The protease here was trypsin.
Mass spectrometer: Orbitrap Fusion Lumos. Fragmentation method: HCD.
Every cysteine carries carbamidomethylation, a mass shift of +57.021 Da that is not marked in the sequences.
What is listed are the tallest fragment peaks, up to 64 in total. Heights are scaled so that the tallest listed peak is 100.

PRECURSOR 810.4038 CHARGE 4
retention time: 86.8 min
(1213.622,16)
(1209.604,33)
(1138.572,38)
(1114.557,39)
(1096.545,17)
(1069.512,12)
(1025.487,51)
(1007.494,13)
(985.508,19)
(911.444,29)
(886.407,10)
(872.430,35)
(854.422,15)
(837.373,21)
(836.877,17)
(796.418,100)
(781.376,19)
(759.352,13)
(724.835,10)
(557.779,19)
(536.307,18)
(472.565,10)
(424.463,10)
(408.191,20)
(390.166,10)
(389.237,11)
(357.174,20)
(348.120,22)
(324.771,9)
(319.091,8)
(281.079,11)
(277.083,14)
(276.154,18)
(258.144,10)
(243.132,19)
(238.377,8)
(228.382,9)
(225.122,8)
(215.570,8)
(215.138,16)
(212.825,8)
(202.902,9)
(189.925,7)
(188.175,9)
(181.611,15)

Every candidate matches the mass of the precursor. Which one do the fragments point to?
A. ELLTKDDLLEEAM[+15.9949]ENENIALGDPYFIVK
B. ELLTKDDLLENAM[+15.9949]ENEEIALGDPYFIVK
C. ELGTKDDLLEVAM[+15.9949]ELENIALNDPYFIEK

C, namely ELGTKDDLLEVAM[+15.9949]ELENIALNDPYFIEK. How many b and y ions match? 1 for A, 1 for B and 15 for C.

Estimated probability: 0.99
Fragment ions: 276.154 [y2]; 389.237 [y3]; 536.307 [y4]; 796.418 [y6]; 911.444 [y7]; 1025.487 [y8]; 1138.572 [y9]; 1209.604 [y10]; 243.132 [b2]; 759.352 [b7]; 872.430 [b8]; 985.508 [b9]; 1114.557 [b10]; 557.779 [b10++]; 1213.622 [b11]; 258.144 [y2-H2O]; 225.122 [b2-H2O]; 854.422 [b8-H2O]; 1096.545 [b10-H2O]; 215.138 [a2]; 277.083 [internal-M[+15.9949]E]; 348.120 [internal-AM[+15.9949]E]; 357.174 [internal-LEN]; 390.166 [internal-M[+15.9949]EL]; 408.191 [internal-PYF]